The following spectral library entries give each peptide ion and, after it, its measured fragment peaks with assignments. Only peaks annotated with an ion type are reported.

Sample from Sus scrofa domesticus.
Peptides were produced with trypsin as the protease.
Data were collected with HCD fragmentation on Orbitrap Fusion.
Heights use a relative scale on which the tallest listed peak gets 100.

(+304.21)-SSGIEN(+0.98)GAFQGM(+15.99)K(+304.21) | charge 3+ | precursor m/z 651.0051
451.314=100% y1
950.469=51% b7
1021.505=47% b8
649.378=43% b4
536.294=42% b3
655.371=38% y3
392.240=31% b1
993.511=23% a8
893.443=23% b6
778.426=22% b5
Estimated confidence: 0.99

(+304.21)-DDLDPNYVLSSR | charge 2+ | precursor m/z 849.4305
935.495=100% y8
763.373=38% b4
535.262=28% b2
420.235=24% b1
175.119=11% y1
375.167=9% int(PNY)
212.103=8% int(PN)
136.076=8% Y immonium
974.470=8% b6
1278.634=7% y11
1163.608=7% y10
918.478=6% y8-17
648.348=6% b3
474.235=5% int(PNYV)
917.482=5% y8-18
462.268=4% y4
349.183=4% y3
1050.516=4% y9
1137.533=3% b7
332.157=3% y3-17
724.398=3% y6
445.243=2% y4-17
Estimated confidence: 0.99